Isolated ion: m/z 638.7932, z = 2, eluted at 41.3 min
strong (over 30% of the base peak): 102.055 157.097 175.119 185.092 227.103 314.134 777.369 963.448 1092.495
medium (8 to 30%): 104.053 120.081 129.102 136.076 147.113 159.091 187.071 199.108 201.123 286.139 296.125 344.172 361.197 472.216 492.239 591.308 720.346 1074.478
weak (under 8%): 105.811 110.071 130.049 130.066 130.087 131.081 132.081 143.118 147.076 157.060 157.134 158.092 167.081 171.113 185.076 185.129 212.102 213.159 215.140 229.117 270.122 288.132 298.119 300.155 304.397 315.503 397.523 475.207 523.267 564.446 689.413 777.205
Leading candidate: SPEWGEVMWR
Assignment confidence: confident, 99%
Close rivals: -
Mods: none | Elemental formula: C58H81N15O16S | Error: +0.9 ppm | Intensity explained: 82% | Bond coverage: 8 of 9 | Order not shown by the fragments: S1-P2
What each peak is:
102.055 → immonium E
104.053 → immonium M
157.097 → a2
158.092 → y1-NH3
159.091 → immonium W
167.081 → b2-H2O
175.119 → y1
185.092 → b2
187.071 → int. GE
199.108 → int. PE-CO
201.123 → int. EV-CO
227.103 → int. PE
229.117 → int. EV
286.139 → a3
296.125 → b3-H2O
314.134 → b3
344.172 → y2-NH3
361.197 → y2
472.216 → int. WGEV
475.207 → y3-NH3
492.239 → y3
591.308 → y4
720.346 → y5
777.369 → y6
963.448 → y7
1074.478 → y8-H2O
1092.495 → y8

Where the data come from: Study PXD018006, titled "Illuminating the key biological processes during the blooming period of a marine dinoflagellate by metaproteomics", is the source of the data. Sample source (organism): Prorocentrum donghaiense. Trypsin digestion, Strata-X C18 desalting, high-pH reversed-phase fractionation into 10 fractions, each analysed twice by nano-LC-MS/MS on a Q Exactive HF, data-dependent top-30 acquisition, label-free. The sample: material: cells (field phytoplankton); setting: coastal sea, dinoflagellate bloom area; extract: tryptic peptides, high-pH reversed-phase fraction. Cleaved with trypsin. Mass spectrometer Q Exactive HF, fragmentation HCD.